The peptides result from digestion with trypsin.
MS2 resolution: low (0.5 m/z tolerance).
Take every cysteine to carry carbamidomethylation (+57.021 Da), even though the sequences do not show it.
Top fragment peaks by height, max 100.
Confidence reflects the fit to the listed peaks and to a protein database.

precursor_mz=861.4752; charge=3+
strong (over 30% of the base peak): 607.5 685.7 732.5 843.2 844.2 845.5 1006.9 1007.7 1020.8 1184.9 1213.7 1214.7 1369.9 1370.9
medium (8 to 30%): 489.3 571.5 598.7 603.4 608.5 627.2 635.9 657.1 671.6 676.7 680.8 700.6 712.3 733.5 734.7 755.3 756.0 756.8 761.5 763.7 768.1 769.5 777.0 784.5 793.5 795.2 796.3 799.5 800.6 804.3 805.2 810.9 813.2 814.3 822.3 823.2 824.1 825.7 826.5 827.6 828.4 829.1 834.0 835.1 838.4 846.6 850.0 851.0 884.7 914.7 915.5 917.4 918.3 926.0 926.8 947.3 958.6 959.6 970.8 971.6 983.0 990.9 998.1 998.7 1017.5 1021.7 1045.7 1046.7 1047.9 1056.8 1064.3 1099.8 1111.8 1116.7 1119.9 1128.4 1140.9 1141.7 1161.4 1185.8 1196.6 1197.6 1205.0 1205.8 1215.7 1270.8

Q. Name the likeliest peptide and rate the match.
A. TLLQDPGPHLVVVPASLLENWQR
Conf.: 99%

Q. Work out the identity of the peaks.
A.
y3 489.3
b5 571.5
y4 603.4
y10++ 607.5
y11++ 657.1
b13++ 685.7
y5 732.5
y5 13C 733.5
y13++ 756.0
b15++ 769.5
y6 845.5
y6 13C 846.6
y7 958.6
b19++ 990.9
y18++ 1006.9
y8 1045.7
y8 13C 1046.7
b20++ 1047.9
y19++ 1064.3
y9 1116.7
y20++ 1128.4
b21++ 1140.9
y21++ 1184.9
b22++ 1205.0
y10 1213.7
y10 13C 1214.7
b12 1270.8
b13 1369.9
b13 13C 1370.9

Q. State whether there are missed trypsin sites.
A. None.